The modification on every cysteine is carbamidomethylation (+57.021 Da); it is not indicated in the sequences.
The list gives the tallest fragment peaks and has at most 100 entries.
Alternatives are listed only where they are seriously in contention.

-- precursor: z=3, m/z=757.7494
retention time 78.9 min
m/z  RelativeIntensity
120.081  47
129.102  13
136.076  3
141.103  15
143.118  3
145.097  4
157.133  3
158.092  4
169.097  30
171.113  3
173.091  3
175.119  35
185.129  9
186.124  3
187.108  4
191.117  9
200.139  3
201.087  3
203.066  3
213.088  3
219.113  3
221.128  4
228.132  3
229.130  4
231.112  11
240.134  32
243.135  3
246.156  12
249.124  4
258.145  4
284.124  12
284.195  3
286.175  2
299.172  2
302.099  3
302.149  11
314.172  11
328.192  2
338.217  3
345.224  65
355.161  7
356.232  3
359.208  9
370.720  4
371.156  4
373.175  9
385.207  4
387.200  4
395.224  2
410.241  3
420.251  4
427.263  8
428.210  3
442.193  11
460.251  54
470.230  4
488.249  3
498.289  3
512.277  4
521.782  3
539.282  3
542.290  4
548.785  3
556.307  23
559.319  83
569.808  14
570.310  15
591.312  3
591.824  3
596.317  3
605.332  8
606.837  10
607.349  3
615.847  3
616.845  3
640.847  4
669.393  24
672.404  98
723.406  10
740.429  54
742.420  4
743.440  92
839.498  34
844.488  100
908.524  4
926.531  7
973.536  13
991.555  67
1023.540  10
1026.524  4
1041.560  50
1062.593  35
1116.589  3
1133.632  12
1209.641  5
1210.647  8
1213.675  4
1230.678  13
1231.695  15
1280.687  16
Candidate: KNLADIAISDPAAFTALVDVAR - firm
Modifications: none
Precursor error: -0.3 ppm
Intensity explained: 82%
Precursor neutral mass: 2270.226 Da
Ions assigned: 175.12 y1, 246.16 y2, 345.22 y3, 460.25 y4, 559.32 y5, 672.40 y6, 743.44 y7, 844.49 y8, 991.56 y9, 1062.59 y10, 1133.63 y11, 1230.68 y12, 615.85 y12²⁺, 356.23 b3, 427.26 b4, 542.29 b5, 328.19 b6²⁺, 839.50 b8, 420.25 b8²⁺, 926.53 b9, 1041.56 b10, 569.81 b11²⁺, 1209.64 b12, 605.33 b12²⁺, 1280.69 b13, 640.85 b13²⁺, 158.09 y1-NH3, 229.13 y2-NH3, 606.84 y12-H2O²⁺, 338.22 b3-H2O, 410.24 b4-NH3, 908.52 b9-H2O, 1023.54 b10-H2O, 512.28 b10-H2O²⁺, 596.32 b12-H2O²⁺, 141.10 internal-PA-CO, 143.12 internal-VA-CO, 145.10 internal-TA-CO, 157.13 internal-LA-CO, 169.10 internal-PA, 171.11 internal-VA, 173.09 internal-TA, 185.13 internal-LA, 191.12 internal-AF-CO, 200.14 internal-NL-CO, 203.07 internal-SD, 213.09 internal-DP, 219.11 internal-AF, 221.13 internal-FT-CO, 228.13 internal-NL, 231.11 internal-FT-H2O, 240.13 internal-PAA, 249.12 internal-FT, 284.12 internal-DPA, 284.20 internal-ALV, 286.18 internal-TAL, 299.17 internal-NLA, 314.17 internal-VDV, 355.16 internal-DPAA, 371.16 internal-SDPA, 385.21 internal-VDVA, 387.20 internal-PAAF, 488.25 internal-PAAFT, 120.08 immonium F, 570.31 b11²⁺ M+1, 607.35 y12-H2O²⁺ M+1, 1231.70 y12 M+1

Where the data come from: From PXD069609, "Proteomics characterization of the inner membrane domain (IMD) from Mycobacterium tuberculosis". Sample origin: Mycobacterium tuberculosis TBR27. Membrane domains of Mycobacterium tuberculosis were separated by sucrose density gradient into the inner membrane domain (IMD) and the conventional plasma membrane-cell wall fraction (PM-CW). Proteomes were compared in biological triplicates. A separate IP experiment used PyrD-HA to purify IMD vesicles, with wild-type as negative control. Recorded for this sample: material: inner membrane domain fraction; medium: Middlebrook 7H9 with OADC. Proteins were cut into peptides with trypsin. Acquisition instrument: Q Exactive.